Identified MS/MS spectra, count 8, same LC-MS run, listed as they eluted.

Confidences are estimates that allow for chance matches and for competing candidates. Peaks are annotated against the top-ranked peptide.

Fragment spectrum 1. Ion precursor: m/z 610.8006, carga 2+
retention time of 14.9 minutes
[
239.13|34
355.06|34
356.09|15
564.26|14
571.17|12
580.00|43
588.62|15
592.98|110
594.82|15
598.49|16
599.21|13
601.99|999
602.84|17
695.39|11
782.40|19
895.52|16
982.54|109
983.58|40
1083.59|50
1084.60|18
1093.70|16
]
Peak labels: parent-H2O++ = 601.99; y10+ = 982.54; y11+ = 1083.59; y10+ isotope = 983.58; b2+ = 239.13; y11+ isotope = 1084.60
Proposed peptide: HTSLSMATTGSK (prob. 0.99)
Share of listed intensity explained: 77%; Order not fixed by the main ion series: S3-K12

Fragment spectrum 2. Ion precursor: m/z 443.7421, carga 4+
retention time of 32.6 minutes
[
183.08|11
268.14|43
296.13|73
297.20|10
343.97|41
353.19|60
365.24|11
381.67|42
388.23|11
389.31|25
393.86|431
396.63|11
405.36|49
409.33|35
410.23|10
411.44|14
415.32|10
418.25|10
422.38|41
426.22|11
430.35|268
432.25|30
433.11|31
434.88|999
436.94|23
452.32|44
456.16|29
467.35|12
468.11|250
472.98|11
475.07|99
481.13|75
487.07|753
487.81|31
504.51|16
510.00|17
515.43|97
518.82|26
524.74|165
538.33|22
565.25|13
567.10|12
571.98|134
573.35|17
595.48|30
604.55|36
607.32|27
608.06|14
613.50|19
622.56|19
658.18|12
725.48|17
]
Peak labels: y9++ or y15+++ = 487.07; a5+ = 430.35; y14+++ = 468.11; y16+++ = 524.74; y11++ = 571.98; y10++ = 515.43; b3-H2O+ = 296.13; b4-H2O+ = 353.19; y4+ = 452.32; y12++ = 607.32
Proposed peptide: EALGSTAIGHNVGIPHAK (prob. 0.99)
Share of listed intensity explained: 44%; Order not fixed by the main ion series: E1-A2, L3-G4, S5-T6, G9-I14, P15-K18

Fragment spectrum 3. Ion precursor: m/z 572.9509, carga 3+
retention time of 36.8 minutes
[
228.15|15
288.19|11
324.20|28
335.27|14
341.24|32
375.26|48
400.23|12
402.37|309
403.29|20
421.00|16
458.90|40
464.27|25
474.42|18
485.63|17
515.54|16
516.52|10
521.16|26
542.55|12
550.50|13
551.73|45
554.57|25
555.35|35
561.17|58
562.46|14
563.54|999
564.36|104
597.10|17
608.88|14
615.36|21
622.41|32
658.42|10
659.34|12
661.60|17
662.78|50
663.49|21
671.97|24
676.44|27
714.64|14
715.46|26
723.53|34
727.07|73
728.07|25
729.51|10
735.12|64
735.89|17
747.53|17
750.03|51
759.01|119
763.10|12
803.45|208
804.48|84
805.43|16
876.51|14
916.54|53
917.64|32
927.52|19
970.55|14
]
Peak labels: y15++ = 759.01; y5+ = 561.17; b14-H2O++ = 662.78; y3+ = 375.26; y10++ = 551.73; y14++ = 723.53; b13++ = 622.41; y6+ = 676.44; b15++ = 715.46; b14++ = 671.97; b7+ = 615.36
Proposed peptide: SLAGATNPEEADSVSIR (prob. 0.90)
Share of listed intensity explained: 16%; Order not fixed by the main ion series: S1-L2, G4-N7, P8-A11, I16-R17

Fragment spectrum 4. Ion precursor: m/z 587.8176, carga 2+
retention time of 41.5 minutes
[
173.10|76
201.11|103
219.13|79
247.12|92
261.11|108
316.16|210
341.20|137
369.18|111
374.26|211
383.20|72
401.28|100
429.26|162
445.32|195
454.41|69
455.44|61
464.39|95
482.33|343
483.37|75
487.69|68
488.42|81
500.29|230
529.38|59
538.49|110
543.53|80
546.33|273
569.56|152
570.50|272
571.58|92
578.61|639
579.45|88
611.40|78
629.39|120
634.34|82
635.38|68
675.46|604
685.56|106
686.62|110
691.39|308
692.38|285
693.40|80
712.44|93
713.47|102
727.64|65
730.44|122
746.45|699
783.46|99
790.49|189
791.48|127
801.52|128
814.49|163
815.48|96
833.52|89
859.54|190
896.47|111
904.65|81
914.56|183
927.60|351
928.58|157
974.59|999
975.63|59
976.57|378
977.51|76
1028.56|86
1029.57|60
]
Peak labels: y9+ = 974.59; y7+ = 746.45; parent-H2O++ = 578.61; y6+ = 675.46; b5-H2O+ = 482.33; y5+ = 546.33; b5+ = 500.29; y3+ = 374.26; b3+ = 316.16; y4+ = 445.32; y8+ = 859.54; b9+ = 914.56; b4+ = 429.26; b8+ = 801.52; b7+ = 730.44; b6+ = 629.39; b9-H2O+ = 896.47; y2+ = 261.11; b2+ = 201.11; a4+ = 401.28; b8-H2O+ = 783.46; b7-H2O+ = 712.44; b10+ = 1028.56; b6-H2O+ = 611.40; a2+ = 173.10; b5-H2O+ isotope = 483.37; y9++ = 487.69; b10+ isotope = 1029.57; y5-NH3+ = 529.38; y9+ isotope = 975.63
Proposed peptide: SIDLAETALNK (prob. 0.99)
Share of listed intensity explained: 59%; Order not fixed by the main ion series: S1-I2

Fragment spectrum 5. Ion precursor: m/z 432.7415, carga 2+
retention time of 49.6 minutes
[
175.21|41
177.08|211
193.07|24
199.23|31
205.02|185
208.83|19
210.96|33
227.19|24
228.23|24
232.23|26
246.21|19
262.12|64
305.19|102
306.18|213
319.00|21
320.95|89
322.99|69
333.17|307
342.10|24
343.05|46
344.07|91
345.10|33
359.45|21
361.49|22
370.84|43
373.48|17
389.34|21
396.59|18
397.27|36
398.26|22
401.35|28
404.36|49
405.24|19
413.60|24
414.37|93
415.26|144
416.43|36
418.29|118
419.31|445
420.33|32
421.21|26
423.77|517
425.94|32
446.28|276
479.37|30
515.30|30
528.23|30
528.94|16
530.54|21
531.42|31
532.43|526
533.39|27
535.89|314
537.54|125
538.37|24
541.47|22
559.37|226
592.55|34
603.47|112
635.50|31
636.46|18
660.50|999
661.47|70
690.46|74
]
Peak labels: y6+ = 660.50; y4+ = 532.43; parent-H2O++ = 423.77; y3+ = 419.31; b4+ = 333.17; b5+ = 446.28; b6+ = 559.37; y2+ = 306.18; a2+ = 177.08; b2+ = 205.02; a5+ = 418.29; y5+ = 603.47; a4+ = 305.19; b7+ = 690.46; y6+ isotope = 661.47; b3+ = 262.12; y1+ = 175.21; y3+ isotope = 420.33; a6+ = 531.42; y4-NH3+ = 515.30; y4+ isotope = 533.39
Proposed peptide: GFGALLMR (prob. 0.99)
Share of listed intensity explained: 71%; Order not fixed by the main ion series: G1-F2

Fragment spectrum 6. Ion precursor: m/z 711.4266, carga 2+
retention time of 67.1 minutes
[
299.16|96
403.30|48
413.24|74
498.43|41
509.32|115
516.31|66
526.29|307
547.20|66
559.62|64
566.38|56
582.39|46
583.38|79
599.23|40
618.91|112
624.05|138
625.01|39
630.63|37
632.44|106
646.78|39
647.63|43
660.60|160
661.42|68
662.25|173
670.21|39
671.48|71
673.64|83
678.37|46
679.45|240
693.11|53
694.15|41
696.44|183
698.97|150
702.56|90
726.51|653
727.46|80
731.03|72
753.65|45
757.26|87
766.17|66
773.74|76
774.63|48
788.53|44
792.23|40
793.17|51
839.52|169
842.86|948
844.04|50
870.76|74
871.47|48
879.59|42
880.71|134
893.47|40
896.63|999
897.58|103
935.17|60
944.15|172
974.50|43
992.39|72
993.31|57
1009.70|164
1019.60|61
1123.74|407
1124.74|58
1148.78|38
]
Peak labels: y8+ = 896.63; y6+ = 726.51; y10+ = 1123.74; b5+ = 526.29; b7-NH3+ = 679.45; b7+ = 696.44; y7+ = 839.52; y9+ = 1009.70; b5-NH3+ = 509.32; y11++ = 618.91; y8+ isotope = 897.58; b3+ = 299.16; parent-H2O++ = 702.56; y6+ isotope = 727.46; b6+ = 583.38; b4+ = 413.24; y4+ = 516.31; b10+ = 1019.60; y10+ isotope = 1124.74; b6-NH3+ = 566.38; y3+ = 403.30; b7-H2O+ = 678.37; y8-NH3+ = 879.59; b11+ = 1148.78
Proposed peptide: NAINIGLPIIEVR (prob. 0.99)
Share of listed intensity explained: 53%; Order not fixed by the main ion series: N1-A2, P8-I9, V12-R13

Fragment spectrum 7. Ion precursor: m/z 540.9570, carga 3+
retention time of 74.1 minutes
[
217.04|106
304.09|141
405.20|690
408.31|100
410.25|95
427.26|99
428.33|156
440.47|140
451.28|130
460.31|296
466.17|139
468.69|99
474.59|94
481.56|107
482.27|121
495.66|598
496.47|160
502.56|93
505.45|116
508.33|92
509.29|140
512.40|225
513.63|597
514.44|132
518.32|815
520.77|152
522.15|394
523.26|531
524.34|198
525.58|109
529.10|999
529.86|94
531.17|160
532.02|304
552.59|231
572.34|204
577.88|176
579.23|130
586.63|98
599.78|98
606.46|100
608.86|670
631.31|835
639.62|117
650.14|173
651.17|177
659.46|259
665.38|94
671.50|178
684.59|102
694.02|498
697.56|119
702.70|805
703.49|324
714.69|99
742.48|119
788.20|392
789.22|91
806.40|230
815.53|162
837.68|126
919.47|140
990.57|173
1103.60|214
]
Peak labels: y5+ = 631.31; y4+ = 518.32; y13++ = 702.70; y3+ = 405.20; b12++ = 608.86; b10++ = 495.66; y9++ = 522.15; b9++ = 460.31; b13++ = 659.46; b11++ = 552.59; b8+ = 806.40; b11+ = 1103.60; b10+ = 990.57; y7+ = 815.53; y2+ = 304.09; b9+ = 919.47; b6+ = 579.23; b9-H2O++ = 451.28; b2+ = 217.04; y7++ = 408.31
Proposed peptide: DTGSAFVQIALLTER (prob. 0.99)
Share of listed intensity explained: 46%; Order not fixed by the main ion series: D1-T2, G3-F6, V7-Q8, E14-R15

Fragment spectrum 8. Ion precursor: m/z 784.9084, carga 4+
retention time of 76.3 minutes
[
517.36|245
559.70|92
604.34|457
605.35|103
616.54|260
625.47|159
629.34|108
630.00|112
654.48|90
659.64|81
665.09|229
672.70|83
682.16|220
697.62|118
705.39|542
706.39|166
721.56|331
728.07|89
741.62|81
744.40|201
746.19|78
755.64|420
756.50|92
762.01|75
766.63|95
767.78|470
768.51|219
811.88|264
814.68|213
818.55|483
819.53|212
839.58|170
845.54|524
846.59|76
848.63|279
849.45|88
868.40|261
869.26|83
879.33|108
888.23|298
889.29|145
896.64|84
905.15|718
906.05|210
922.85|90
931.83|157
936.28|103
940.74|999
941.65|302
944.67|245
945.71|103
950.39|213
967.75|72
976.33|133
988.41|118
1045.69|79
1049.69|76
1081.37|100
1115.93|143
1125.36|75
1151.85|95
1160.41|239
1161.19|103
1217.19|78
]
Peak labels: b17++ = 940.74; b16++ = 905.15; y6+ = 705.39; y7+ = 818.55; y5+ = 604.34; b13++ = 755.64; y14++ = 721.56; y17++ = 888.23; b15++ = 848.63; y18++ = 944.67; y4+ = 517.36; b22++ or y11+ = 1160.41; y13++ = 665.09; b12++ = 682.16; y16++ = 814.68; y7+ isotope = 819.53; y6+ isotope = 706.39; b11++ = 625.47; y5+ isotope = 605.35; b20++ = 1081.37; b19++ = 1045.69; b9+ = 1049.69
Proposed peptide: RIFSSTDLESLLM(ox)GELAPLASAITSDINR (prob. 0.99)
Share of listed intensity explained: 53%; Order not fixed by the main ion series: R1-E9, S10-L11, G14-E15, P18-L19, S21-A22, D26-R29

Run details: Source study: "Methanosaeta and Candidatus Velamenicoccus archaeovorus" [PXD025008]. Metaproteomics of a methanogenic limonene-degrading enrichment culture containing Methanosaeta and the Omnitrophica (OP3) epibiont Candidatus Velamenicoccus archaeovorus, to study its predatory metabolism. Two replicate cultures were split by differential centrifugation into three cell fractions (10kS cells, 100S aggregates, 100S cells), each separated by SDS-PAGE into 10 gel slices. The sample: run type: fraction series; organism: Methanosaeta and Candidatus Velamenicoccus archaeovorus (enrichment culture); material: cells; medium: methanogenic medium with limonene as carbon source; fraction: gel slice 10. The protease here was trypsin. Mass spectrometer: LTQ Orbitrap Velos. Fragmentation method: CID. Fragment masses are of low resolution, good to about 0.5 m/z.